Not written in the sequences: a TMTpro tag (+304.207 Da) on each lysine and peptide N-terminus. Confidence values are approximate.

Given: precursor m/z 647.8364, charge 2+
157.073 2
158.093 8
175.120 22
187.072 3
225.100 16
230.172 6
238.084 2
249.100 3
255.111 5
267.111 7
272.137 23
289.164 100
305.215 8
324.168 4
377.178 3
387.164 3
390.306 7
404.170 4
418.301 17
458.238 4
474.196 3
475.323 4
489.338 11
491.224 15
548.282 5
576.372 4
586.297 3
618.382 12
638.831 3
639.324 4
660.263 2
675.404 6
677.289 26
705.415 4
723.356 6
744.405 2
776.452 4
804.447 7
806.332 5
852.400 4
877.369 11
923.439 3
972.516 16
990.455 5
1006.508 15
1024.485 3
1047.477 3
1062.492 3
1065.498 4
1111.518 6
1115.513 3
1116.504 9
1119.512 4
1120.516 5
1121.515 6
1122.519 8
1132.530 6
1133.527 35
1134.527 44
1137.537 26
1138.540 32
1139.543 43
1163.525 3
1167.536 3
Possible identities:
* LAEGESDNR (confidence 99%)
Modifications: only the fixed ones
Elemental formula: C46[13C]7H88N14[15N]2O21
Mass error: +7.5 ppm
Share of listed intensity explained: 46%
Backbone bonds with an ion: 7 of 8
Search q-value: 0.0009
Protein: Metastasis-associated protein MTA2 (Mta2, Q9R190)
Organism: Mus musculus
Residues the ladder does not order: S6-D7
Fragment annotation:
- y2, 289.164
- y6, 677.289
- y2-17, 272.137
- y1, 175.120
- b1, 418.301
- b7, 1006.508
- y4, 491.224
- b3, 618.382
- b2, 489.338
- y8, 877.369
- tag ion, 305.215
- y1-17, 158.093
- b5, 804.447
- a1, 390.306
- b4, 675.404
- y7, 806.332
- a5, 776.452
- prec-17^2, 639.324
- y4-17, 474.196
- y3-17, 387.164
- internal-EG, 187.072
- prec-18^2, 638.831
- y6-17, 660.263

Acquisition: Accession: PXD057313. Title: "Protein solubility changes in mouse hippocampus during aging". The sample analysed here came from Mus musculus. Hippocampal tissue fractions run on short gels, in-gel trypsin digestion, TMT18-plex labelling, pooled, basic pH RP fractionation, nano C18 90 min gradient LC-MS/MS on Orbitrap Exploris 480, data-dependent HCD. The protease used was trypsin. Run on Orbitrap Exploris 480, fragmented with HCD.